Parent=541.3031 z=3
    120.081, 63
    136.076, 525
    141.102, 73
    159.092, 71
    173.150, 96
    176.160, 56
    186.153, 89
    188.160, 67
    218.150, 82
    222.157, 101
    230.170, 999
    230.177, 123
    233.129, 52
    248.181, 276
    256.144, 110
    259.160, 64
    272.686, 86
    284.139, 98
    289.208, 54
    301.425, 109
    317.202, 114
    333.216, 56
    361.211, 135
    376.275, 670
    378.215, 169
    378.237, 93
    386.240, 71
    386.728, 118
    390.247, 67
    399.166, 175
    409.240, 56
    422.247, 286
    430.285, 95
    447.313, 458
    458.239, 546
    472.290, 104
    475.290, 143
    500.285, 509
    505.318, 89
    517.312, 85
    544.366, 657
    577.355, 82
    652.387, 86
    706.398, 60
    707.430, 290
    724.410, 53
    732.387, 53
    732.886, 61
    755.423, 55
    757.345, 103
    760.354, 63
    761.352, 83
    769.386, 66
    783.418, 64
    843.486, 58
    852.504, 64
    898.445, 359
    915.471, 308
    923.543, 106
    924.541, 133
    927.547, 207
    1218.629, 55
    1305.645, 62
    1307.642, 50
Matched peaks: 376.275 y1 +K[TMT6plex]; 447.313 y2 +A; 544.366 y3 +P; 272.686 y3²⁺; 707.430 y4 +Y; 361.211 b1 +[TMT6plex]-M; 517.312 b2 +R; 259.160 b2²⁺; 915.471 b5 +PWD; 458.239 b5²⁺; 430.285 y2-NH3; 500.285 b2-NH3; 783.418 b4-NH3; 898.445 b5-NH3; 333.216 a1; 256.144 internal PW-CO; 284.139 internal PW; 399.166 internal PWD; 136.076 Imm-Y; 159.092 Imm-W; 230.170 whole tag
Sequences that fit: {"[TMT6plex]-MRPWDYPAK[TMT6plex]": 0.99}
Mods: a TMT 6/10/11-plex tag on the N-terminus and a TMT 6/10/11-plex tag on K9
Formula: C70[13C]8H118N16[15N]2O17S
Share of listed intensity explained: 61%
Cleavages seen: 6 of 8
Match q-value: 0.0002
Protein match: Small ribosomal subunit protein mS34 (Mrps34, Q9JIK9)
Position in protein: 198-206
Observed mass: 1620.887 Da
Residues whose order the peaks leave open: P3-D5

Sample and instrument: The sample derives from Mus musculus. The digestion used trypsin. Spectra were acquired by HCD fragmentation; the instrument was Q Exactive HF.